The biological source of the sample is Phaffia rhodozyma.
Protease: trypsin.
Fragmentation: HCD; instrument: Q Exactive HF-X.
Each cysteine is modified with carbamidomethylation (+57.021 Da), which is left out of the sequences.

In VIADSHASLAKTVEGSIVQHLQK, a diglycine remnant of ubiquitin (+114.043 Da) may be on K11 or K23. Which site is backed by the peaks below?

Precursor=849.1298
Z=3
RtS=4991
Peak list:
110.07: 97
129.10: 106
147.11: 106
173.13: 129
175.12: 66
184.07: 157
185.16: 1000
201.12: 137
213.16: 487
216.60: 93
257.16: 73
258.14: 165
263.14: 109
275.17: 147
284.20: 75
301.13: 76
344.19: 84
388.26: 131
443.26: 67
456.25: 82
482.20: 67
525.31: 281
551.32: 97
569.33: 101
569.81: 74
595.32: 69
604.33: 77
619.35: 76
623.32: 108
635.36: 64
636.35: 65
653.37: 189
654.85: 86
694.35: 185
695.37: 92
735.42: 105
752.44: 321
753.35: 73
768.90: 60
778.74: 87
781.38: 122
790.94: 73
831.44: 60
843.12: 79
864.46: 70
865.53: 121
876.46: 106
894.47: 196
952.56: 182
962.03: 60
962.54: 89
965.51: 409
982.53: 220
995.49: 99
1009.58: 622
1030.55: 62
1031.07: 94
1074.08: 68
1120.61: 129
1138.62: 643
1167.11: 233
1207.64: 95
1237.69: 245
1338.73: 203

The site is K11: VIADSHASLAK[GG]TVEGSIVQHLQK. The modification must be on K11, not on K23, to fit y6 at 752.44, y9 at 1009.58 and y10 at 1138.62.

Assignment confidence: secure, 99%
Peak annotations: imm. H = 110.07, y1-H2O = 129.10, y1 = 147.11, int(SL-CO) = 173.13, a2 = 185.16, int(SL) = 201.12, b2 = 213.16, y2-H2O = 257.16, y2-NH3 = 258.14, y2 = 275.17, b3 = 284.20, int(K[GG]T) = 344.19, y3 = 388.26, int(K[GG]TV) = 443.26, y4 = 525.31, y10²⁺ = 569.81, b11-H2O²⁺ = 595.32, b11²⁺ = 604.33, y11²⁺ = 619.35, b6 = 623.32, y5-NH3 = 636.35, y5 = 653.37, b12²⁺ = 654.85, b7 = 694.35, b13-H2O²⁺ = 695.37, y6-NH3 = 735.42, y6 = 752.44, b14²⁺ = 768.90, b8 = 781.38, y13²⁺ = 790.94, p-H2O³⁺ = 843.12, y7 = 865.53, b9-H2O = 876.46, b9 = 894.47, y8 = 952.56, y17²⁺ = 962.03, y17²⁺ iso1 = 962.54, b10 = 965.51, y9 = 1009.58, y19²⁺ = 1074.08, y10-H2O = 1120.61, y10 = 1138.62, y21²⁺ = 1167.11, b11 = 1207.64, y11 = 1237.69, y12 = 1338.73